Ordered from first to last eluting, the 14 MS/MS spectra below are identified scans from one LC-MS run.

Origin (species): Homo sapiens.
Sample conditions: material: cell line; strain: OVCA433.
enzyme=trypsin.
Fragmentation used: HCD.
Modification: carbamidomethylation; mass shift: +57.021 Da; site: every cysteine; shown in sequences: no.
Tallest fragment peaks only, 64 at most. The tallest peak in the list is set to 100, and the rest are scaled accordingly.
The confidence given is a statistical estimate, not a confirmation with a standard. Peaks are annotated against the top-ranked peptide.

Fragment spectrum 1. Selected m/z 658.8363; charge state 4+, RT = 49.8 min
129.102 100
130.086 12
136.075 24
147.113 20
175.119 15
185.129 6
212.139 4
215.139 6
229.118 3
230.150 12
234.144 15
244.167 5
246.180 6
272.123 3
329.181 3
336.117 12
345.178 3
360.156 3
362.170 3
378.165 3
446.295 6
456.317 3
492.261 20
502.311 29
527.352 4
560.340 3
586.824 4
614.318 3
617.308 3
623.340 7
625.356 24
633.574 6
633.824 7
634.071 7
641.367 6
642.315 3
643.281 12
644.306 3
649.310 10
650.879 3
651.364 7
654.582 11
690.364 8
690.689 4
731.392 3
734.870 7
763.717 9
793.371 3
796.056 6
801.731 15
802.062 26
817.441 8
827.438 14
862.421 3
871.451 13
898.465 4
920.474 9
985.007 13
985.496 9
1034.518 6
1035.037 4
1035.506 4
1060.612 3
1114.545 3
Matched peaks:
ion	m/z
y1 +K	147.113
y2 +S	234.144
y4 +IV	446.295
y6 +GG	560.340
y8 +QE	817.441
y13²⁺	734.870
y15²⁺ +GK	827.438
y17²⁺ +VS	920.474
y18²⁺ +E	985.007
y19²⁺ +V	1034.518
y22³⁺ +DGY	801.731
y23⁴⁺ +K	633.574
b2 +TK	230.150
b3 +D	345.178
b7	793.371
y1-H2O	129.102
y1-NH3	130.086
y4-NH3²⁺	215.139
y16-NH3²⁺	862.421
b2-H2O	212.139
b12-H2O²⁺	642.315
p-NH3⁴⁺	654.582
internal-DGY	336.117
immonium Y	136.075
y23⁴⁺ isotope	633.824
y23⁴⁺ 2nd isotope	634.071
y22³⁺ isotope	802.062
Rank 1: TKDGYVEVSGKHEEKQQEGGIVSK
Assignment confidence: 99%
Explained intensity: 58%

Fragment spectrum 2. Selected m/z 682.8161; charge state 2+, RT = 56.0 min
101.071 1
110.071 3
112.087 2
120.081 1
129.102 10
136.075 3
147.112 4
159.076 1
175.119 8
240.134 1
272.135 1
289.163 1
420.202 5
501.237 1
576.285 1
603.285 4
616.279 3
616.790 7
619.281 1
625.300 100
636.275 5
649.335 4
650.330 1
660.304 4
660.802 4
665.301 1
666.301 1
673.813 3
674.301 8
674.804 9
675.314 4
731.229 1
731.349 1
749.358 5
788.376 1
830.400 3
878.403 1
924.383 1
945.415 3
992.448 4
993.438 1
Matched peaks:
ion	m/z
y1 +R	175.119
y2 +N	289.163
y3 +M	420.202
y5 +SE	636.275
y6 +I	749.358
y7 +E	878.403
y8 +N	992.448
y10²⁺ +TR	625.300
b8	945.415
y2-NH3	272.135
y6-H2O	731.349
y10-NH3²⁺	616.790
p-H2O²⁺	673.813
p-NH3²⁺	674.301
internal-TRNE	501.237
immonium R-NH3	112.087
p-NH3²⁺ isotope	674.804
Rank 1: N(deam)TRNEISEMNR
Assignment confidence: 99%
Explained intensity: 73%

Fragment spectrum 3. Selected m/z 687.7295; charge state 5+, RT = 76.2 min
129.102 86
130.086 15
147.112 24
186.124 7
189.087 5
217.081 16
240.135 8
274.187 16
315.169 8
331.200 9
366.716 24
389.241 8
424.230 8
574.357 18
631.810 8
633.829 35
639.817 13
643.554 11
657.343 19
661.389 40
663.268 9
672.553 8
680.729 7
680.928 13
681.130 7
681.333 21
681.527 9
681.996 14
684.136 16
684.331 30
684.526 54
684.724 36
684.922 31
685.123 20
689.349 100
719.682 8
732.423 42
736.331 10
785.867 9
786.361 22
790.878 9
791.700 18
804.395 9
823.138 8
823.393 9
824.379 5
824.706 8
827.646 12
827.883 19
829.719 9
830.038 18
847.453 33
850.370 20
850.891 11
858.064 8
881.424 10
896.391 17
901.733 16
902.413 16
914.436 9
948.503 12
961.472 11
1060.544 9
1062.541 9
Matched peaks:
ion	m/z
y1 +K	147.112
y3 +IE	389.241
y5 +GK	574.357
y6 +S	661.389
y6²⁺	331.200
y7 +A	732.423
y7²⁺	366.716
y8 +D	847.453
y8²⁺	424.230
y9 +T	948.503
y10 +N	1062.541
y12²⁺ +SE	639.817
y15²⁺ +SEI	804.395
b5	663.268
b12²⁺	736.331
b13²⁺ +V	785.867
b14²⁺ +E	850.370
b15²⁺ +K	914.436
b18³⁺ +SEI	719.682
b20³⁺ +SE	791.700
b21³⁺ +N	829.719
b23³⁺ +TD	901.733
y1-H2O	129.102
y1-NH3	130.086
p-H2O⁵⁺	684.136
p-NH3⁵⁺	684.331
p-NH3⁵⁺ isotope	684.526
p-NH3⁵⁺ 2nd isotope	684.724
p-NH3⁵⁺ 3rd isotope	684.922
Rank 1: KMENCLGESRHEVEKSEISENTDASGKIEK
Assignment confidence: 90%
Explained intensity: 54%

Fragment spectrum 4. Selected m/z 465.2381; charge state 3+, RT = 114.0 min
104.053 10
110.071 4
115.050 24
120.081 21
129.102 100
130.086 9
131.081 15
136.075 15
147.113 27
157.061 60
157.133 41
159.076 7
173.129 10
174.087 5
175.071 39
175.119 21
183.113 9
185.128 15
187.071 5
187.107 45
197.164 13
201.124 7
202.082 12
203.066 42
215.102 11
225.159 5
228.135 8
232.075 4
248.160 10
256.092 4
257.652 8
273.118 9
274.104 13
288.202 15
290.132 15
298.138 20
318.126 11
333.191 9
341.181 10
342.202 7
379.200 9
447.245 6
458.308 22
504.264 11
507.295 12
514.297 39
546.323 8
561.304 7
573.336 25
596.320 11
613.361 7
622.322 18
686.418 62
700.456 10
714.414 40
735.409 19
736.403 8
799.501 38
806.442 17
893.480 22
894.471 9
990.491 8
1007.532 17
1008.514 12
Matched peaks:
ion	m/z
y1 +K	147.113
y2 +T	248.160
y3 +M	379.200
y4 +K	507.295
y5 +D	622.322
y6 +I	735.409
y7 +A	806.442
y8 +S	893.480
y8²⁺	447.245
y9 +N	1007.532
y9²⁺	504.264
y11²⁺ +AL	596.320
b2 +SD	203.066
b3 +A	274.104
y1-H2O	129.102
y1-NH3	130.086
y9-NH3	990.491
b3-H2O	256.092
a2	175.071
internal-NSA	273.118
immonium M	104.053
Rank 1: SDALNSAIDKMTK
Assignment confidence: 99%
Explained intensity: 36%

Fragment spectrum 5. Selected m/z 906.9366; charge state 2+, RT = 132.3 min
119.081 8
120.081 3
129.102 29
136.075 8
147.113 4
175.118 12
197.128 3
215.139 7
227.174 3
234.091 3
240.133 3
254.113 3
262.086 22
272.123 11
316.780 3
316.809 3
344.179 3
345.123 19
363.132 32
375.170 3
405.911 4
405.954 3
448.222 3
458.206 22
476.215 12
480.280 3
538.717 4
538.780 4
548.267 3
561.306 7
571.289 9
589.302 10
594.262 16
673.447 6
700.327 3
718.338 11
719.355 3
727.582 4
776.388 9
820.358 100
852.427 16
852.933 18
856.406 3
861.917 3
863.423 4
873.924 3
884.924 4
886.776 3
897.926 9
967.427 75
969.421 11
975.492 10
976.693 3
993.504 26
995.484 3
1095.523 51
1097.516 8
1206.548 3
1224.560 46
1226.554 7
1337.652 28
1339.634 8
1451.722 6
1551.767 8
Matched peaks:
ion	m/z
y1 +R	175.118
y5	594.262
y7 +PE	820.358
y8 +F	967.427
y9 +K	1095.523
y9²⁺	548.267
y10 +E	1224.560
y11 +L	1337.652
y13 +TL	1551.767
y13²⁺	776.388
y14²⁺ +C	856.406
b2 +TC	262.086
b3 +T	363.132
b4 +L	476.215
b5 +L	589.302
b6 +E	718.338
b8 +KF	993.504
y10-H2O	1206.548
b3-H2O	345.123
b4-H2O	458.206
b5-H2O	571.289
b6-H2O	700.327
b8-H2O	975.492
a2	234.091
a4	448.222
a5	561.306
p-H2O²⁺	897.926
internal-TL-H2O	197.128
internal-TL	215.139
internal-LL	227.174
internal-CTL	375.170
immonium F	120.081
Rank 1: TCTLLEKFPETTGCR
Assignment confidence: 99%
Explained intensity: 74%

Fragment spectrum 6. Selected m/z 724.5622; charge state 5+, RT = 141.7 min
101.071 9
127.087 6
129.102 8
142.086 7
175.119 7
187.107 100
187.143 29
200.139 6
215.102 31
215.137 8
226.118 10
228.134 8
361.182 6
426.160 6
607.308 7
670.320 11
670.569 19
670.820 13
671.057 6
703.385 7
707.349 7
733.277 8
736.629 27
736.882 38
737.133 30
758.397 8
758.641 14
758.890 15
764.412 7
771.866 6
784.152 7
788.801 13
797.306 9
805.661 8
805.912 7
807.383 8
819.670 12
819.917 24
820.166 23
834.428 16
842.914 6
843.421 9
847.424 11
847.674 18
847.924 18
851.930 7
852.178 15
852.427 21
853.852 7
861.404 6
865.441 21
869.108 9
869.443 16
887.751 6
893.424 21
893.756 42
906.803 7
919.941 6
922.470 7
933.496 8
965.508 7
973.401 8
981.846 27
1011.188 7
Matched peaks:
ion	m/z
y1 +R	175.119
y13²⁺	764.412
y15²⁺ +SD	865.441
y17²⁺ +SI	965.508
y23³⁺	869.108
y24³⁺ +I	906.803
y26³⁺ +PQ	981.846
b2 +DV	215.102
b14²⁺	707.349
b15²⁺ +E	771.866
a2	187.107
immonium Q	101.071
y23³⁺ isotope	869.443
Rank 1: DVEGSTSPQIGDKVEFSISDKQRPGQQVATCVR
Assignment confidence: 90%
Explained intensity: 28%

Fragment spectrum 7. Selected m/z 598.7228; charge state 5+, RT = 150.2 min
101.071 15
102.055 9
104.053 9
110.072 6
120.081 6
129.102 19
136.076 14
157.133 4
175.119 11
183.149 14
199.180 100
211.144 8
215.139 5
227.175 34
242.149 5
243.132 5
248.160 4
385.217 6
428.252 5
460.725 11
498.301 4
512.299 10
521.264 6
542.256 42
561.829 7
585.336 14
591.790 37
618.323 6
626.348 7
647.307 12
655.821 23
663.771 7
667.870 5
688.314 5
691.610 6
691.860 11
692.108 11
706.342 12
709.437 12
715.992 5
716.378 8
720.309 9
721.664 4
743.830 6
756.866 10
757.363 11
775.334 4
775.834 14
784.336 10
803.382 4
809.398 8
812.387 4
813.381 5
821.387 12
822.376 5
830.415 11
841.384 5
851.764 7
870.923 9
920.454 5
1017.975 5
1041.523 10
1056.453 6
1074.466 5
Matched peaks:
ion	m/z
y1 +R	175.119
y7²⁺	460.725
y8²⁺ +Y	542.256
y9²⁺ +V	591.790
y10²⁺ +Q	655.821
y11²⁺ +T	706.342
y12²⁺ +T	756.866
y13²⁺ +E	821.387
y14²⁺ +V	870.923
y22³⁺	851.764
b2 +LL	227.175
y10-NH3²⁺	647.307
y13-H2O²⁺	812.387
a2	199.180
internal-LP-CO	183.149
internal-LP	211.144
internal-KAEV	428.252
immonium Q	101.071
immonium E	102.055
immonium Y	136.076
y12²⁺ isotope	757.363
Rank 1: LLPLKGAEKAEVVETTQVYTEEETRR
Assignment confidence: 90%
Explained intensity: 57%

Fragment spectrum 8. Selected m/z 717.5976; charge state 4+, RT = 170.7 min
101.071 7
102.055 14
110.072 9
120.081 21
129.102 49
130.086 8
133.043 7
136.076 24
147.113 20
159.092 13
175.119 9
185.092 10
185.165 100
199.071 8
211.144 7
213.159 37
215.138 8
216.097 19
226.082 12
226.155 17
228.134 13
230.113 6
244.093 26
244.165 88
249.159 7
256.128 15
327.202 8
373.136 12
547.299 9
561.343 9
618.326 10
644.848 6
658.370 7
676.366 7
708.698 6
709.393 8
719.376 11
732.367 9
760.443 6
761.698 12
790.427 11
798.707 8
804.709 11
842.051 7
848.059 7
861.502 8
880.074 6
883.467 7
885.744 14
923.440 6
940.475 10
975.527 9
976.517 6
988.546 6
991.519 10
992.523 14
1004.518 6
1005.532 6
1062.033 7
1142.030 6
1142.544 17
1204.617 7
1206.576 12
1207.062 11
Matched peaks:
ion	m/z
y1 +K	147.113
y2 +P	244.165
y5 +GFI	561.343
y6 +D	676.366
y9 +NGK	975.527
y12²⁺ +AEL	644.848
y14²⁺ +YK	790.427
y15²⁺ +W	883.467
y17²⁺ +QN	1004.518
y18²⁺ +D	1062.033
y19³⁺ +C	761.698
y20²⁺ +E	1206.576
y20³⁺	804.709
y22³⁺ +NE	885.744
y23³⁺ +L	923.440
b2 +VL	213.159
b3 +N	327.202
y1-H2O	129.102
y1-NH3	130.086
y2-H2O	226.155
a2	185.165
internal-IP	211.144
internal-NE-CO	216.097
internal-NE-H2O	226.082
internal-LN	228.134
internal-NE	244.093
internal-NEE	373.136
immonium Q	101.071
immonium E	102.055
immonium F	120.081
immonium C(cam)	133.043
immonium Y	136.076
immonium W	159.092
Rank 1: VLNEECDQNWYKAELNGKDGFIPK
Assignment confidence: 99%
Explained intensity: 70%

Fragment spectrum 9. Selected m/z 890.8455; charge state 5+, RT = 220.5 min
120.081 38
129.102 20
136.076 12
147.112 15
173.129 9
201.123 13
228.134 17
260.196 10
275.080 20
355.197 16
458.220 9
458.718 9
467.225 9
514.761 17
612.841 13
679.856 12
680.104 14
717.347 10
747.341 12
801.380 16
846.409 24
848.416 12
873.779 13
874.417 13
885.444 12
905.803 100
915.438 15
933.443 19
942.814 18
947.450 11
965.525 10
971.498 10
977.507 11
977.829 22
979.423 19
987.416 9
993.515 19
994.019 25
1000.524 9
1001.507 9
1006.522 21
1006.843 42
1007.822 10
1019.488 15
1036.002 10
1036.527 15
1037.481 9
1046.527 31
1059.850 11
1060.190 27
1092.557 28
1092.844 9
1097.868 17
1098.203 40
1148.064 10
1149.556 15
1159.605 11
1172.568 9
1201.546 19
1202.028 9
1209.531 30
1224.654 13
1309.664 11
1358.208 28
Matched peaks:
ion	m/z
y1 +K	147.112
y2 +L	260.196
y21²⁺	1148.064
y24²⁺ +PLI	1309.664
y25²⁺ +P	1358.208
y25³⁺	905.803
y27³⁺ +SQ	977.507
y28³⁺ +S	1006.522
y29³⁺ +C	1059.850
y30³⁺ +N	1097.868
b6	747.341
b7 +V	846.409
b8 +S	933.443
b8²⁺	467.225
b9 +L	1046.527
b10 +I	1159.605
b12²⁺ +NC	717.347
y1-H2O	129.102
b8-H2O	915.438
b9-H2O²⁺	514.761
internal-SL-CO	173.129
internal-SL	201.123
internal-IN	228.134
internal-NC	275.080
immonium F	120.081
y29³⁺ isotope	1060.190
y30³⁺ isotope	1098.203
Rank 1: NNKNEFVSLINCSSQPPLISHGIGKDVESCHDMAALNILK
Assignment confidence: 90%
Explained intensity: 51%

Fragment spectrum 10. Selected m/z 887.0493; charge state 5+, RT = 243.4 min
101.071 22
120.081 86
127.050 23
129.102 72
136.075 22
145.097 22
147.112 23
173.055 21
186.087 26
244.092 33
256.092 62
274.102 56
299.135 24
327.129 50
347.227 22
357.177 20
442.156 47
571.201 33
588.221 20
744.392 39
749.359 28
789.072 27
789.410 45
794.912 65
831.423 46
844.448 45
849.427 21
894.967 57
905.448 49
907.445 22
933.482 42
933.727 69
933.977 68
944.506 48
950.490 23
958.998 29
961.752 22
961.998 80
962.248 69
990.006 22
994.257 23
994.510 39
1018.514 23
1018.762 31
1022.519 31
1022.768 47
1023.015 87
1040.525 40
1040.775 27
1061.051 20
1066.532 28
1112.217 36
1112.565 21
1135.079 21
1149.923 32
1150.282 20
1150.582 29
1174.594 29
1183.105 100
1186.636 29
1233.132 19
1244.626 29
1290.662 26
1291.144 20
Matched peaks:
ion	m/z
y1 +K	147.112
y3 +SL	347.227
y6 +SFY	744.392
y7 +S	831.423
y8 +L	944.506
y10 +NK	1186.636
y14²⁺	794.912
y15²⁺ +V	844.448
y16²⁺ +T	894.967
y17²⁺ +Q	958.998
y19²⁺ +GF	1061.051
y21²⁺ +PF	1183.105
y21³⁺	789.072
b2 +GD	173.055
b3 +T	274.102
b6 +ANE	588.221
y1-H2O	129.102
y17-NH3²⁺	950.490
y21-NH3²⁺	1174.594
b3-H2O	256.092
b4-H2O	327.129
b5-NH3	442.156
b6-NH3	571.201
internal-AN	186.087
internal-NE	244.092
internal-NEI	357.177
immonium Q	101.071
immonium F	120.081
immonium Y	136.075
y21³⁺ isotope	789.410
Rank 1: GDTANEIGQVLHFENVKDVPFGFQTVTSDVNKLSSFYSLK
Assignment confidence: 90%
Explained intensity: 50%

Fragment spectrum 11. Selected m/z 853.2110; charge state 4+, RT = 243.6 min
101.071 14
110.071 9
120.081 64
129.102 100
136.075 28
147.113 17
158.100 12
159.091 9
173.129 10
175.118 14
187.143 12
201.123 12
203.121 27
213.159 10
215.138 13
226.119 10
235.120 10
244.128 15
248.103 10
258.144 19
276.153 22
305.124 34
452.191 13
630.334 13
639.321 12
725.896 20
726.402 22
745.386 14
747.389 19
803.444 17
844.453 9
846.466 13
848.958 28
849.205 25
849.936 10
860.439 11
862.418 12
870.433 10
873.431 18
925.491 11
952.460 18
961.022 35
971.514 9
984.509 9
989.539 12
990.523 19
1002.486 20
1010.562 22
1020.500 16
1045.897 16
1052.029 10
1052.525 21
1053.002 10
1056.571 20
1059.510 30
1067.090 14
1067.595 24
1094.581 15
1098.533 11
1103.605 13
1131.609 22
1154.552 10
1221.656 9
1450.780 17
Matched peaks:
ion	m/z
y1 +K	147.113
y2 +E	276.153
y7	747.389
y8 +D	862.418
y9 +K	990.523
y10 +L	1103.605
y13 +PHL	1450.780
y13²⁺	725.896
y15²⁺ +QL	846.466
y17²⁺ +TQ	961.022
y18²⁺ +V	1010.562
y19²⁺ +L	1067.090
y20²⁺ +E	1131.609
y26³⁺	989.539
y29³⁺ +DSL	1094.581
b2 +KD	244.128
b6	630.334
b8 +NE	873.431
b9 +F	1020.500
b11²⁺ +KE	639.321
b13²⁺ +LV	745.386
y1-H2O	129.102
y2-H2O	258.144
b2-H2O	226.119
b9-H2O	1002.486
b17-H2O²⁺	971.514
p-NH3⁴⁺	848.958
internal-SL-CO	173.129
internal-SL	201.123
internal-LV	213.159
internal-PH	235.120
immonium Q	101.071
immonium H	110.071
immonium F	120.081
y13²⁺ isotope	726.402
p-NH3⁴⁺ isotope	849.205
y19²⁺ isotope	1067.595
Rank 1: KDSLSVNEFKELVTQQLPHLLKDVGSLDEK
Assignment confidence: 99%
Explained intensity: 65%

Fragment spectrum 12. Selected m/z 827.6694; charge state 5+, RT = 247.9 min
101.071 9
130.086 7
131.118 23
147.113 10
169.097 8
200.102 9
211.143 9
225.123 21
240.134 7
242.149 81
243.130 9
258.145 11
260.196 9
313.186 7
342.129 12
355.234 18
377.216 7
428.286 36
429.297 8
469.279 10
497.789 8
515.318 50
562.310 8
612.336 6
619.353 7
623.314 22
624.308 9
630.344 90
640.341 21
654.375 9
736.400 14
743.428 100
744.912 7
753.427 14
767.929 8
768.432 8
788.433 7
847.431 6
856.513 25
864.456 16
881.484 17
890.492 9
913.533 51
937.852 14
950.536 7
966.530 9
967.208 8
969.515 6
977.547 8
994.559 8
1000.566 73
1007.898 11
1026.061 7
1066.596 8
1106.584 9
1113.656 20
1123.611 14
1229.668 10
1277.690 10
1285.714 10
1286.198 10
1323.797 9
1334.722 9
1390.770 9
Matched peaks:
ion	m/z
y1 +K	147.113
y2 +L	260.196
y4 +PA	428.286
y5 +S	515.318
y6 +D	630.344
y7 +L	743.428
y8 +L	856.513
y9 +G	913.533
y10 +S	1000.566
y11 +L	1113.656
y13 +PL	1323.797
b2 +LQ	242.149
b3 +L	355.234
b4 +N	469.279
b6 +GN	640.341
b7 +L	753.427
b8 +Q	881.484
b9 +L	994.559
b10 +E	1123.611
b19²⁺	1066.596
b25³⁺	937.852
b27³⁺ +PL	1007.898
y1-NH3	130.086
y6-H2O	612.336
b2-NH3	225.123
b6-NH3	623.314
b7-NH3	736.400
b8-NH3	864.456
b9-NH3	977.547
b10-NH3	1106.584
internal-PA	169.097
internal-AQ	200.102
internal-LP	211.143
internal-LSG-H2O	240.134
internal-LSG	258.145
internal-LAQ	313.186
internal-PED	342.129
immonium Q	101.071
Rank 1: LQLNGNLQLELAQVLAQERPKLPEDPLLSGLLDSPALK
Assignment confidence: 99%
Explained intensity: 79%

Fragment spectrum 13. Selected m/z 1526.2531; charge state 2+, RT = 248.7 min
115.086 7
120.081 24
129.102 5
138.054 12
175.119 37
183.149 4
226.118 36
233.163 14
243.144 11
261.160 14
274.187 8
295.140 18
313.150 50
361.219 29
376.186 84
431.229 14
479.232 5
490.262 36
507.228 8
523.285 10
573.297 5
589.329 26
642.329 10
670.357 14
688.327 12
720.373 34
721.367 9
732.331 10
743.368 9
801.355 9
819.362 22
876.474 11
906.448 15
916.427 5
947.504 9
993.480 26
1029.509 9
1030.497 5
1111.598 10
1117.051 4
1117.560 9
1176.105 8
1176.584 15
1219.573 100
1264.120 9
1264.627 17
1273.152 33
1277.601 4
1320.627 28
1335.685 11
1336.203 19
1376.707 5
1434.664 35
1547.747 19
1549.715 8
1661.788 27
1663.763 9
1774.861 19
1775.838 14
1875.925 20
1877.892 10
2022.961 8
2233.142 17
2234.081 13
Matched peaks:
ion	m/z
y1 +R	175.119
y2 +V	274.187
y3 +S	361.219
y4 +E	490.262
y5 +V	589.329
y6 +M	720.373
y7 +W	906.448
y8 +S	993.480
y10 +PE	1219.573
y11 +T	1320.627
y12 +N	1434.664
y13 +L	1547.747
y14 +N	1661.788
y15 +L	1774.861
y16 +T	1875.925
y17 +F	2022.961
y19 +PL	2233.142
y19²⁺	1117.051
y22²⁺ +PQS	1273.152
b2 +FL	261.160
b3 +D	376.186
b4 +M	507.228
b6 +PQ	732.331
b7 +S	819.362
b8 +P	916.427
b9 +L	1029.509
b10 +F	1176.584
b11 +T	1277.601
y22-H2O²⁺	1264.120
y22-NH3²⁺	1264.627
b2-H2O	243.144
b7-H2O	801.355
a2	233.163
a4	479.232
internal-PQ	226.118
internal-PQS-H2O	295.140
internal-PQS	313.150
internal-PQSPL	523.285
internal-PQSPLF	670.357
immonium F	120.081
y19²⁺ isotope	1117.560
Rank 1: FLDMPQSPLFTLNLNTPESWMVESVR
Assignment confidence: 99%
Explained intensity: 81%

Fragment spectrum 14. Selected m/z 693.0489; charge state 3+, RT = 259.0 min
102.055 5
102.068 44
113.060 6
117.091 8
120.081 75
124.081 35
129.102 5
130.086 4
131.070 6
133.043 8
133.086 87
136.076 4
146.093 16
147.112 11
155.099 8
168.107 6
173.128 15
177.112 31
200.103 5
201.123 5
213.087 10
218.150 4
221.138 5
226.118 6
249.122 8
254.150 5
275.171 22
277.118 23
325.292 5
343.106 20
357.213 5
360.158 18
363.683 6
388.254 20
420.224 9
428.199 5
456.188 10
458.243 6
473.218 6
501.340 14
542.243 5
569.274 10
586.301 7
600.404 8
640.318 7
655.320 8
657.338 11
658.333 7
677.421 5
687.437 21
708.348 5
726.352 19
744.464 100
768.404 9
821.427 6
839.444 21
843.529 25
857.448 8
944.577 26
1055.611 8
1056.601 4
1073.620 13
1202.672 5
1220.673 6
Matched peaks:
ion	m/z
y1 +K	147.112
y2 +A	218.150
y3 +G	275.171
y4 +L	388.254
y5 +L	501.340
y6 +V	600.404
y7 +S	687.437
y8 +G	744.464
y9 +V	843.529
y10 +T	944.577
y11 +E	1073.620
y12 +F	1220.673
b2 +QA	200.103
b4 +CI	473.218
b5 +L	586.301
b6 +A	657.338
b8 +SI	857.448
y1-H2O	129.102
y1-NH3	130.086
y2-NH3	201.123
y11-H2O	1055.611
y11-NH3	1056.601
y12-H2O	1202.672
b3-NH3	343.106
b4-NH3	456.188
b5-NH3	569.274
b6-NH3	640.318
b7-H2O	726.352
b8-H2O	839.444
internal-FE-CO	249.122
internal-FE	277.118
internal-GSVL	357.213
internal-ACIL	458.243
immonium E	102.055
immonium F	120.081
immonium C(cam)	133.043
Rank 1: QACILASIFETVGSVLLGAK
Assignment confidence: 99%
Explained intensity: 59%